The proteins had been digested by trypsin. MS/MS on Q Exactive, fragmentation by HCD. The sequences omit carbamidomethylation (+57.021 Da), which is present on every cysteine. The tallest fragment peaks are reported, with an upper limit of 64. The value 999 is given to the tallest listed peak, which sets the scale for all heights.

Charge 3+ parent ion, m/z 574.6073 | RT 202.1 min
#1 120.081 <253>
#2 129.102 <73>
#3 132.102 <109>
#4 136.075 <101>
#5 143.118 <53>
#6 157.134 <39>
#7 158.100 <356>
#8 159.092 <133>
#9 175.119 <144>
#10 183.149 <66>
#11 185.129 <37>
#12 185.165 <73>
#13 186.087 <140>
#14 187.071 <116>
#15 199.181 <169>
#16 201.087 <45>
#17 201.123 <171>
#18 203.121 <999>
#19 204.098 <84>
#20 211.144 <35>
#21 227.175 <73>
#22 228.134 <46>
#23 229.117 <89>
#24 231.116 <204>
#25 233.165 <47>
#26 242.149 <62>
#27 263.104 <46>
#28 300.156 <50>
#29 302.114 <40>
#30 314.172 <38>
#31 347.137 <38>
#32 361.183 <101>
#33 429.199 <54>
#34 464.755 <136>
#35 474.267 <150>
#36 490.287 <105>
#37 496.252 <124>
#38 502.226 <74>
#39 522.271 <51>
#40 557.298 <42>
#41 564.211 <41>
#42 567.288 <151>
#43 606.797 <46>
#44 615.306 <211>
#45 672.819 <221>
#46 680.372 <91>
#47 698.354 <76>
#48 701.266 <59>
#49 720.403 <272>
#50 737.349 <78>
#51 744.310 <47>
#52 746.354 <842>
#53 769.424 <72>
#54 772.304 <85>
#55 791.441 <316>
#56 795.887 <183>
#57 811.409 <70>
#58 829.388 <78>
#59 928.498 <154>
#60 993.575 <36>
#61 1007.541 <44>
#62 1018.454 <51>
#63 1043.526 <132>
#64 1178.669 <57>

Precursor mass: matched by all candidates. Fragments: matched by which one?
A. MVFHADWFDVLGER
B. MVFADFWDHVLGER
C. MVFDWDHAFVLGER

Selected: C, MVFDWDHAFVLGER. The b and y ion matches total 7 for A, 7 for B and 14 for C.

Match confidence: 0.99
Annotation: {"y1+ +R": 175.119, "y3+ +GE": 361.183, "y4+ +L": 474.267, "y6+ +FV": 720.403, "y7+ +A": 791.441, "y8+ +H": 928.498, "y8++": 464.755, "y9+ +D": 1043.526, "y9++": 522.271, "y10++ +W": 615.306, "y11++ +D": 672.819, "y12++ +F": 746.354, "y13++ +V": 795.887, "b2+ +MV": 231.116, "y10-NH3++": 606.797, "y12-H2O++": 737.349, "a2+": 203.121, "internal-GE": 187.071, "internal-FD": 263.104, "internal-LGE": 300.156, "internal-DW": 302.114, "internal-FDWD": 564.211, "F immonium": 120.081, "W immonium": 159.092}